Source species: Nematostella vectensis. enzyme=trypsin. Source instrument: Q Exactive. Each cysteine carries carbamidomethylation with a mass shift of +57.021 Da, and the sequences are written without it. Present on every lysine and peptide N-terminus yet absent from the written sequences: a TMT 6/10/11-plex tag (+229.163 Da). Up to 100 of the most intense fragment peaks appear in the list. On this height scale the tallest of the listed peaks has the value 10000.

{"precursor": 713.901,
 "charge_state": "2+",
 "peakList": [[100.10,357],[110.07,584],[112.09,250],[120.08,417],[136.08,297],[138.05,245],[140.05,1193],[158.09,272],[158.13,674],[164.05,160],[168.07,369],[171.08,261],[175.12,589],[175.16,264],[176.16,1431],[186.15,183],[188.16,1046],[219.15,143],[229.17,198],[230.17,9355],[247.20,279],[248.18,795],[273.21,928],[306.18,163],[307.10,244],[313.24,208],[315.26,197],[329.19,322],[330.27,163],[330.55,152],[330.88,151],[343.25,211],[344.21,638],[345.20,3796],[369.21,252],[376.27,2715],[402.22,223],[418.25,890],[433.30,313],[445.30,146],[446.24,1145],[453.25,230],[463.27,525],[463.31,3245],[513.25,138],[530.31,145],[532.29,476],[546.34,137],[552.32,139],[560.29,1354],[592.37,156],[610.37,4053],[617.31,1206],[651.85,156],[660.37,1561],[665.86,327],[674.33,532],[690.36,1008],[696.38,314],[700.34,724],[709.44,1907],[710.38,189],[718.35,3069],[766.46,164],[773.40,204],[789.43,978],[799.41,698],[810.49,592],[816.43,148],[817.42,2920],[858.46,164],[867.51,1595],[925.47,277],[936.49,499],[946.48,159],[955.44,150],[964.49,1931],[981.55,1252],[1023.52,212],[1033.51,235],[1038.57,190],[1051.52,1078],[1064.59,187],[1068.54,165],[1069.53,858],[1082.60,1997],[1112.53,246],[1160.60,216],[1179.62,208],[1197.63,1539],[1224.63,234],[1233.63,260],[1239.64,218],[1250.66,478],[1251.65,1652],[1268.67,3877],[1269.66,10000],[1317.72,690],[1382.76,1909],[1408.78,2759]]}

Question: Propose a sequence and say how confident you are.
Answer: DTNGTVFSK
Certainty: 99%
Not ruled out: none found

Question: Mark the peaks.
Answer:
120.08,Imm-F
230.17,tag ion
345.20,b1
376.27,y1
418.25,a2
445.30,y2-H2O
446.24,b2
463.31,y2
532.29,a3
560.29,b3
592.37,y3-H2O
610.37,y3
617.31,b4
690.36,a5
700.34,b5-H2O
709.44,y4
718.35,b5
789.43,a6
799.41,b6-H2O
810.49,y5
817.42,b6
867.51,y6
936.49,a7
946.48,b7-H2O
964.49,b7
981.55,y7
1023.52,a8
1033.51,b8-H2O
1051.52,b8
1064.59,y8-H2O
1082.60,y8

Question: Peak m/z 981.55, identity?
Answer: That peak, m/z 981.55, is y7: the last 7 residues (NGTVFSK), charge 1+.

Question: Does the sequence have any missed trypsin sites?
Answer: Missed cleavages: none.